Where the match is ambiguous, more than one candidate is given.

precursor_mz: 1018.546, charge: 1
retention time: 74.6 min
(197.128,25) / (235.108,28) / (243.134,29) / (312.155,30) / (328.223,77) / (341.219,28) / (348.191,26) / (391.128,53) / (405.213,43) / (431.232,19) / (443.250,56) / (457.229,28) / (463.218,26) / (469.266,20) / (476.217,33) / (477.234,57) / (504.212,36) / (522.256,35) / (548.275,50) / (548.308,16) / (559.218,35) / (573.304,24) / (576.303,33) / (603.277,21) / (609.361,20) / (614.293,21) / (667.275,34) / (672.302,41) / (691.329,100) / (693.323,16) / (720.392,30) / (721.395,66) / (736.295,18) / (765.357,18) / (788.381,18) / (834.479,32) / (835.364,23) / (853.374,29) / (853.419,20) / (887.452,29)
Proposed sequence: YAIEVDPVL (prob. 0.99)
Elemental formula: C48H75N9O15
Calculated monoisotopic mass: 1017.5383 Da
Cleavages seen: 7 of 8
Protein: Cytosolic 5'-nucleotidase 3A (NT5C3A, Q9H0P0)
Protein's organism: Homo sapiens
Observed mass: 1017.539 Da
Order not fixed by the main ion series: Y1-A2
Labelled peaks:
(197.128,25) = ? / (235.108,28) = b2 / (243.134,29) = ? / (312.155,30) = int. VDP / (328.223,77) = y3 / (341.219,28) = ? / (348.191,26) = b3 / (391.128,53) = ? / (405.213,43) = ? / (431.232,19) = ? / (443.250,56) = y4 / (457.229,28) = int. IEVD / (463.218,26) = ? / (469.266,20) = ? / (476.217,33) = ? / (477.234,57) = b4 / (504.212,36) = ? / (522.256,35) = ? / (548.275,50) = ? / (548.308,16) = a5 / (559.218,35) = ? / (573.304,24) = ? / (576.303,33) = b5 / (603.277,21) = ? / (609.361,20) = ? / (614.293,21) = ? / (667.275,34) = ? / (672.302,41) = ? / (691.329,100) = b6 / (693.323,16) = ? / (720.392,30) = ? / (721.395,66) = ? / (736.295,18) = ? / (765.357,18) = ? / (788.381,18) = b7 / (834.479,32) = ? / (835.364,23) = ? / (853.374,29) = ? / (853.419,20) = ? / (887.452,29) = b8

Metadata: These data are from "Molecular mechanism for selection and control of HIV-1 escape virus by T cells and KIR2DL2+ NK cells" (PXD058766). Organisms in this study: Homo sapiens and Human immunodeficiency virus 1. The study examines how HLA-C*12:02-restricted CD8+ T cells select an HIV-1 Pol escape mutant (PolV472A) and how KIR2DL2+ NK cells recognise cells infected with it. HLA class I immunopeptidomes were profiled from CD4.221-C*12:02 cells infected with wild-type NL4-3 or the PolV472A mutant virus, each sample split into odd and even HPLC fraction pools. Sample details: strain: CD4.221-C*12:02; material: B lymphoblastoid cells; treatment: HIV-1 NL4-3 PolV472A infection; genotype: virus Pol V472A mutant; time: 3 days post infection; extract: HLA class I peptides (W6/32 immunoprecipitation); fraction: even fraction pool. Prep note: protease digestion skipped. What were the spectra measured on? Q Exactive HF.